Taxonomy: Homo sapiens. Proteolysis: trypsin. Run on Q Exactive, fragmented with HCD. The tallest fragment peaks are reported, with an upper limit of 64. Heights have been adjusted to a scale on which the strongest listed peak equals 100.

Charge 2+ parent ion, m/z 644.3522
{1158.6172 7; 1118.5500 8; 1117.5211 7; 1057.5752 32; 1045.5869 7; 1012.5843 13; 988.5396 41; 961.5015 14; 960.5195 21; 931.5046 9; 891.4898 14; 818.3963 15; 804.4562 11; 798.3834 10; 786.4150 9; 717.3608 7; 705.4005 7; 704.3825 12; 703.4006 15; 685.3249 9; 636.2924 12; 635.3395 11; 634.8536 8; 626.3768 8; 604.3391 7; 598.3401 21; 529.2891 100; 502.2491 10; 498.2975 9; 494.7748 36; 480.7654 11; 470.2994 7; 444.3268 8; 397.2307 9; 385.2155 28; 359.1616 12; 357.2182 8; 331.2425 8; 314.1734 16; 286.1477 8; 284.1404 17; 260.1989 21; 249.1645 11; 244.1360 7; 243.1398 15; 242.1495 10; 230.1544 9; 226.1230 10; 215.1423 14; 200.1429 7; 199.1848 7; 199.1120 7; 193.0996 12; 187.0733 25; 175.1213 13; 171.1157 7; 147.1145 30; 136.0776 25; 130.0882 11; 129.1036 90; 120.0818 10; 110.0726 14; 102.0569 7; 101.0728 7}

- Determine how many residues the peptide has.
  A total of 12 residues.

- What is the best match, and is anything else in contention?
  GELPSTVESLQK - 0.98

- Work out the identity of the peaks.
  147.11 y1
604.34 y5
703.40 y6
804.46 y7
891.49 y8
988.54 y9
494.77 y9++
187.07 b2
129.10 y1-H2O
130.09 y1-NH3
635.34 precursor-H2O++
385.22 internal PSTV
101.07 Q immonium
102.06 E immonium

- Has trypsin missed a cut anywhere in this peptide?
  No missed cleavages.